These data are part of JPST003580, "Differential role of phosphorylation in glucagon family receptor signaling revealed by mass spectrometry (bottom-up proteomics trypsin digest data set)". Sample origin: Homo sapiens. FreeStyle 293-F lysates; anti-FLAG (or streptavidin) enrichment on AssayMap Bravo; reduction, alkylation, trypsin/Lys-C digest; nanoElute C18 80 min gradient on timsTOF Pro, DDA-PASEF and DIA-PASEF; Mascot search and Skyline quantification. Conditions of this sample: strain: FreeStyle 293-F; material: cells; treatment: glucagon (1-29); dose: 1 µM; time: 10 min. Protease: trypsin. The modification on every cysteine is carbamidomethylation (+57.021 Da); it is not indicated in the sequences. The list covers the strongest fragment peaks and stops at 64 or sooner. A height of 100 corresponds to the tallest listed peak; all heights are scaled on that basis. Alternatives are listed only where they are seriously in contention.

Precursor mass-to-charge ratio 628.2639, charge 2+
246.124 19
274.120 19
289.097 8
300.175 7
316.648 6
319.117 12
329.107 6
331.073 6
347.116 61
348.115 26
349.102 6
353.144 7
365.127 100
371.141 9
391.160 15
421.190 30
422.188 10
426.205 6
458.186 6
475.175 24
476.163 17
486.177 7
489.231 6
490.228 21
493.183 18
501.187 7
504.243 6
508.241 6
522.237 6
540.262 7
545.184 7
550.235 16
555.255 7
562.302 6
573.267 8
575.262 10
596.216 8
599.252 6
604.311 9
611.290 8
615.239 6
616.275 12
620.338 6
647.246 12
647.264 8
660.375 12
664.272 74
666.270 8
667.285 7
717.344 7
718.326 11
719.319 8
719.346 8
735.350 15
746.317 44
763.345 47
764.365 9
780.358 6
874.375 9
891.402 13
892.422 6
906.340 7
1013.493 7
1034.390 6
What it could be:
1. CLFENVQCW 0.99
PTMs: only the fixed ones
Theoretical neutral mass: 1254.5162 Da
Precursor mass error: -2.3 ppm
Explained intensity: 64%
Cleavages seen: 6 of 8
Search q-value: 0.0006
Protein: Glucagon receptor (GCGR, P47871)
Taxon: Homo sapiens
Neutral mass: 1254.513 Da
Specificity: one end was not made by the enzyme
Residues the ladder does not order: C1-L2, C8-W9
Matched peaks: y2 +CW = 365.127 | y3 +Q = 493.183 | b2 +CL = 274.120 | b3 +F = 421.190 | b4 +E = 550.235 | b5 +N = 664.272 | b6 +V = 763.345 | b7 +Q = 891.402 | y2-H2O = 347.116 | y3-H2O = 475.175 | y3-NH3 = 476.163 | b5-NH3 = 647.246 | b6-NH3 = 746.317 | b7-NH3 = 874.375 | b8-NH3 = 1034.390 | a2 = 246.124 | a4 = 522.237 | a6 = 735.350 | int(QC) = 289.097 | int(FEN) = 391.160 | int(FENV) = 490.228 | int(LFEN) = 504.243